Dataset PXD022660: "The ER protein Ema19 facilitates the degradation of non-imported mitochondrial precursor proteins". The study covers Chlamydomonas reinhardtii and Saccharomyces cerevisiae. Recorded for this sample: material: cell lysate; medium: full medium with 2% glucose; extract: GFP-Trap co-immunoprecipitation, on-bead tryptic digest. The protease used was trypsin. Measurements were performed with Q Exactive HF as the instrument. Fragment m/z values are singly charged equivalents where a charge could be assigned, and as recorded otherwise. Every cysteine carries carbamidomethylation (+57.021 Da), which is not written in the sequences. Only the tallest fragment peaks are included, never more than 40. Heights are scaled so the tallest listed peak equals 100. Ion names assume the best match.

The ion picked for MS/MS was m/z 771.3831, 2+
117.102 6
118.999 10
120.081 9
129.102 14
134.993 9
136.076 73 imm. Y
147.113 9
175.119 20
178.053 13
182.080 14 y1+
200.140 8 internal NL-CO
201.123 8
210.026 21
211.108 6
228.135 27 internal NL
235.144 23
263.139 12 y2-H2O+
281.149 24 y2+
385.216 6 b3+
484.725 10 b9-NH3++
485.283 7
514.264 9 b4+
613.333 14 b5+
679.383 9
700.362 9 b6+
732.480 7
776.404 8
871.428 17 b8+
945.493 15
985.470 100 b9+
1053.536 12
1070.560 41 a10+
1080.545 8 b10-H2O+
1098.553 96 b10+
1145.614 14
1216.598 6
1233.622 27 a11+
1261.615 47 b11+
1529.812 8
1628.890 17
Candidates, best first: {"LRDEVSGNNLYVY": "99%"}
Molecular formula: C68H104N18O23
Explained intensity: 68%
Bonds covered: 9 of 12
Measured neutral mass: 1540.752 Da
Termini: one end was not made by the enzyme